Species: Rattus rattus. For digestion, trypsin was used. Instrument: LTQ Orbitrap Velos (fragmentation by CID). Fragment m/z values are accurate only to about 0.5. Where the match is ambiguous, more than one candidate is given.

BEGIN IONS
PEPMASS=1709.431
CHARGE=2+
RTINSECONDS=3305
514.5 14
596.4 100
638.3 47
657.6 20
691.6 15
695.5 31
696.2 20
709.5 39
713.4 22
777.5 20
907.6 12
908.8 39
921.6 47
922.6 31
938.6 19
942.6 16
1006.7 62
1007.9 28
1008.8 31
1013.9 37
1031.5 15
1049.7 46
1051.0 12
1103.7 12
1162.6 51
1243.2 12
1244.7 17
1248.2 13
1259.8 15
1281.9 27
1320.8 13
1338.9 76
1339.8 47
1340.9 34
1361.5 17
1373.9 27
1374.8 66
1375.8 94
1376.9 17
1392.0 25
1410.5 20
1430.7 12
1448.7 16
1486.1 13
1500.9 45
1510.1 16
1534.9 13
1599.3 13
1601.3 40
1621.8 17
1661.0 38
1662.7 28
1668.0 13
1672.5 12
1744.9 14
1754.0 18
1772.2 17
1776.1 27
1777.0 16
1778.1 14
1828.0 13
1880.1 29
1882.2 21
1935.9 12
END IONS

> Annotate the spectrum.
ion	m/z
y6	596.4
b3	638.3
y7-H2O	691.6
b4	695.5
y7	709.5
y9	907.6
b6	921.6
b6 iso1	922.6
y15++	942.6
y10	1006.7
y10 iso1	1007.9
b7	1049.7
y11-H2O	1103.7
b8	1162.6
b9	1259.8
y12	1281.9
y13-H2O	1320.8
y13	1338.9
y13 iso1	1339.8
b10	1374.8
b11	1534.9

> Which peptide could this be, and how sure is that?
[+304.2054]-GYLGPEQLPDC[+57.0215]LK[+304.2054]GC[+57.0215]DVVVIPAGVPR
Est. probability: 0.99

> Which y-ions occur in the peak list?
y6, y7, y9, y10, y12, y13 and y15.

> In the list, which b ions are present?
b3, b4, b6, b7, b8, b9, b10 and b11.

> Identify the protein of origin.
Malate dehydrogenase, mitochondrial (Mdh2, P04636, Rattus norvegicus), residues 79 to 104 (shared; other genes: 1).